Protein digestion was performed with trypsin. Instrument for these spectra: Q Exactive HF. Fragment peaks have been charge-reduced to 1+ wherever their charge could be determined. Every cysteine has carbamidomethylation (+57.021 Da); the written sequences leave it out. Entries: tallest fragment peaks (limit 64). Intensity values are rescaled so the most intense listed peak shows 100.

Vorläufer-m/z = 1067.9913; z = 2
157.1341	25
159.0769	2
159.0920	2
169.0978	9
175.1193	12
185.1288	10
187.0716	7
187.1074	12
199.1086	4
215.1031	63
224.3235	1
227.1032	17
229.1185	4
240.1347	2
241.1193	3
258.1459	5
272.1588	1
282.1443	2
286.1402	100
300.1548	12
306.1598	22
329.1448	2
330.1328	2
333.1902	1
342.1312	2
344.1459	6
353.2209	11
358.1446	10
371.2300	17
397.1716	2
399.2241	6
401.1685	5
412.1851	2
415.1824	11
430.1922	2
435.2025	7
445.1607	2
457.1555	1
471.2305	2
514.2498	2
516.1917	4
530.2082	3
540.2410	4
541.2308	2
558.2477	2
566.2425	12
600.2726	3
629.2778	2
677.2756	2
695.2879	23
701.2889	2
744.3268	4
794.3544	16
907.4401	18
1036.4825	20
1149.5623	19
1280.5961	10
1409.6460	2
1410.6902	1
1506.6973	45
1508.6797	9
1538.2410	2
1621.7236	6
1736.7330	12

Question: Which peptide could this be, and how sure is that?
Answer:
1) VDAIDDPEMLELVEMEMR (0.99)

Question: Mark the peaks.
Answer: {"175.1193": "y1", "306.1598": "y2", "435.2025": "y3", "566.2425": "y4", "695.2879": "y5", "794.3544": "y6", "907.4401": "y7", "1036.4825": "y8", "1149.5623": "y9", "1280.5961": "y10", "1409.6460": "y11", "1506.6973": "y12", "1621.7236": "y13", "215.1031": "b2", "286.1402": "b3", "399.2241": "b4", "514.2498": "b5", "629.2778": "b6", "677.2756": "y5-H2O", "187.1074": "a2", "258.1459": "a3", "371.2300": "a4", "157.1341": "internal AI-CO", "159.0769": "internal DA-CO", "185.1288": "internal AI", "187.0716": "internal DA", "199.1086": "internal PE-CO", "227.1032": "internal PE", "229.1185": "internal ID", "300.1548": "internal DAI", "342.1312": "internal DPE", "344.1459": "internal IDD", "358.1446": "internal PEM", "415.1824": "internal DAID", "457.1555": "internal DDPE", "471.2305": "internal PEML", "600.2726": "internal PEMLE"}